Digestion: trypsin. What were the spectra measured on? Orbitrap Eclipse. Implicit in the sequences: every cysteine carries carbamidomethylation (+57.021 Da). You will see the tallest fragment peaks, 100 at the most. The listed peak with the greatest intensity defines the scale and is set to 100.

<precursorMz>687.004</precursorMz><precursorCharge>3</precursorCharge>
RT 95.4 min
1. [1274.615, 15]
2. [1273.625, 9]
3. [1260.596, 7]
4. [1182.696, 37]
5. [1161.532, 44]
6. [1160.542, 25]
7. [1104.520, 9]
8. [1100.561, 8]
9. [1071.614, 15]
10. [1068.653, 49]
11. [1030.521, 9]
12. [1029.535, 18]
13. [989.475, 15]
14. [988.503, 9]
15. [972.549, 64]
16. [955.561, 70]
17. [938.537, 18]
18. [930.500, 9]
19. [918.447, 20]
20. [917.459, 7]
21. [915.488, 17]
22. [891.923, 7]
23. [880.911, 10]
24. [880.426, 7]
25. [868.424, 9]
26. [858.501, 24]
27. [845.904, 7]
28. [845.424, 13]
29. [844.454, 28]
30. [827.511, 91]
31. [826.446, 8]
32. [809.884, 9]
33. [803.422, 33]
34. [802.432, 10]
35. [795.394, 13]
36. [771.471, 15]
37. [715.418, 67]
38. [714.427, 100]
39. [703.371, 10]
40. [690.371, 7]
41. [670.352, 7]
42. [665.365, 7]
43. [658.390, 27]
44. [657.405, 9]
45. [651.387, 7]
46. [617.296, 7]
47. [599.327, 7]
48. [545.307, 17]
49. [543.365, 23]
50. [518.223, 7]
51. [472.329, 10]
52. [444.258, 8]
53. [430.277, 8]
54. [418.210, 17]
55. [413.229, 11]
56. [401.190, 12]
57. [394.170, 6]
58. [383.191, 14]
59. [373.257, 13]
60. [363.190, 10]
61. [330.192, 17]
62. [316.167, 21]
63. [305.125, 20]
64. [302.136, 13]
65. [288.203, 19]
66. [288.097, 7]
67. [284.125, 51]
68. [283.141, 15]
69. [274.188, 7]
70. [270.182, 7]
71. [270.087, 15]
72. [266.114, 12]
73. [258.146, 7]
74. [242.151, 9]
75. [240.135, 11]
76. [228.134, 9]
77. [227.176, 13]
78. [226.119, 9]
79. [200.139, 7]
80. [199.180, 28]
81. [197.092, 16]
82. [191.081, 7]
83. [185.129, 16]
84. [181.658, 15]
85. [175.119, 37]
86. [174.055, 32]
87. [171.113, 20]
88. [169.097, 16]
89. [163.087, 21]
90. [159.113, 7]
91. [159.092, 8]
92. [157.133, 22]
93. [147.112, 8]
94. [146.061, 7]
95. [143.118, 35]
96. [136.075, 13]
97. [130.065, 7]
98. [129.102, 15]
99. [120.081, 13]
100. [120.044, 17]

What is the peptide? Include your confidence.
{"LLEAGWECANAEGLQEIR": "confident"}

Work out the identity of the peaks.
159.092 immonium W; 175.119 y1+; 199.180 a2+; 227.176 b2+; 288.203 y2+; 545.307 y4+; 658.390 y5+; 670.352 b6+; 715.418 y6+; 826.446 y7-H2O+; 844.454 y7+; 915.488 y8+; 1029.535 y9+; 1100.561 y10+; 1260.596 y11+